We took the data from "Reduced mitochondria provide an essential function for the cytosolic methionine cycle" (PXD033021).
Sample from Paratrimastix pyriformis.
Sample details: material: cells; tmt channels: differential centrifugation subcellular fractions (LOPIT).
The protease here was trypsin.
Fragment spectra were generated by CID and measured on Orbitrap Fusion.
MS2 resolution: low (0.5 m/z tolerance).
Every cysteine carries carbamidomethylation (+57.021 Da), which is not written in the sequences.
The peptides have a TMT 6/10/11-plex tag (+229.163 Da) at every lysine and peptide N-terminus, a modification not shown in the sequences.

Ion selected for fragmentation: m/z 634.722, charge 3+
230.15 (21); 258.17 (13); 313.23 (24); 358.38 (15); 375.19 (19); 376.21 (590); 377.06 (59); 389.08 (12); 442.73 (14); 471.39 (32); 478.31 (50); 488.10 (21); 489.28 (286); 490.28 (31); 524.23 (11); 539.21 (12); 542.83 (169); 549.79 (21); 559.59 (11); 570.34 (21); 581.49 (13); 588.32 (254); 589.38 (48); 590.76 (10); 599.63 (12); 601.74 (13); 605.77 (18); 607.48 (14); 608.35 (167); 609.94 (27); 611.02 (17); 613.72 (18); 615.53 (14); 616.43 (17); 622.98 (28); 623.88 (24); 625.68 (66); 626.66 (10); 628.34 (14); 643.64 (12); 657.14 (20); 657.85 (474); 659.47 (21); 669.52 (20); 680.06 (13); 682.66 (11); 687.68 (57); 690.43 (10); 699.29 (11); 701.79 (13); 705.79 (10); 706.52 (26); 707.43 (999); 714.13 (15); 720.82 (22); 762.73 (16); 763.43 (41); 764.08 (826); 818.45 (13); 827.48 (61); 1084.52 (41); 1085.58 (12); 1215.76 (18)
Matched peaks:
376.21	y(1)
489.28	y(2)
588.32	y(3)
827.48	b(6)
478.31	b(8) 2+
1084.52	b(9)
542.83	b(9) 2+
608.35	b(10) 2+
657.85	b(11) 2+
707.43	b(12) 2+
764.08	b(13) 2+
471.39	y(2)-H2O
570.34	y(3)-H2O
377.06	y(1) iso1
490.28	y(2) iso1
589.38	y(3) iso1
1085.58	b(9) iso1
Proposed sequence: QSVLGIGAEMVVLK
Confidence in the match: very high, 99%
Mods: only the fixed ones
Share of listed intensity explained: 83%
Backbone bonds with an ion: 7 of 13
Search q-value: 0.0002
Source protein: Uncharacterized protein (PAPYR_11871, A0ABQ8U8E3)
Order not shown by the fragments: Q1-I6, G7-A8